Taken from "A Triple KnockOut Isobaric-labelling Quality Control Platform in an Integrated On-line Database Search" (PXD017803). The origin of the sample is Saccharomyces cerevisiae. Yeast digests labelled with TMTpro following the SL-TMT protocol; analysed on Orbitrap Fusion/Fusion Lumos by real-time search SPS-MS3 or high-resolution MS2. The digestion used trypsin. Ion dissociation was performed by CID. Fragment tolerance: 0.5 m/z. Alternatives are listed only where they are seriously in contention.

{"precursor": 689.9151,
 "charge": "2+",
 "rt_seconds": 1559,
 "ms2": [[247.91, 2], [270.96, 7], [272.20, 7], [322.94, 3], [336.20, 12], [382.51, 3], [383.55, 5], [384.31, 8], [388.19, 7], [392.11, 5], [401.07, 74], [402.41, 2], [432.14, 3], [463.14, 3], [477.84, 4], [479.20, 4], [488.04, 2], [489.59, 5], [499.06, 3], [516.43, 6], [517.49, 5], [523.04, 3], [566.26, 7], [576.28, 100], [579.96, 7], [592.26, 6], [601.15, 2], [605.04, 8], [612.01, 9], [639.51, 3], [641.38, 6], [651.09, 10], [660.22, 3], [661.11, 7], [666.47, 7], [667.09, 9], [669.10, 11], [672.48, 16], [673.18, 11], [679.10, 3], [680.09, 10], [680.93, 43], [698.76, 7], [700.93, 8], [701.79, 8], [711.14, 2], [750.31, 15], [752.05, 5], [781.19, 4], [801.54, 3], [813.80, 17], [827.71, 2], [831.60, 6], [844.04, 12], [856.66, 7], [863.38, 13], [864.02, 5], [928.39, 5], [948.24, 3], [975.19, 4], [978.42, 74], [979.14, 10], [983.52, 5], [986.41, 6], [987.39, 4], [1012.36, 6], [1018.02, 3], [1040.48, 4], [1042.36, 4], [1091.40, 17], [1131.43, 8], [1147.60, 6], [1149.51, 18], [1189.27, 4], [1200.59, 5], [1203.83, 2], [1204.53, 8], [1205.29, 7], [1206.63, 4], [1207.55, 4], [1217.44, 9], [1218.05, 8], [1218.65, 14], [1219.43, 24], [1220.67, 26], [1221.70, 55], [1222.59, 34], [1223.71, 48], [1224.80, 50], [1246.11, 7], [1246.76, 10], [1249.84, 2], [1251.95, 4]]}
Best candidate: (+304.21)-SSSLAIDLIR [high]
Mods: an iTRAQ 8-plex tag on the N-terminus; Chemical formula: C53[13C]7H107N16[15N]O19; Calculated mass: 1377.8134 Da; Precursor mass error: +1.6 ppm; Matched intensity: 24%; Bonds covered: 8 of 9; Protein's organism: Saccharomyces cerevisiae; Order taken from the database: L4-A5
Matched peaks:
| m/z | ion |
|---|---|
| 392.11 | b1+ |
| 401.07 | y3+ |
| 479.20 | b2+ |
| 566.26 | b3+ |
| 680.93 | precursor-H2O++ |
| 750.31 | b5+ |
| 863.38 | b6+ |
| 978.42 | b7+ |
| 1091.40 | b8+ |
| 1204.53 | b9+ |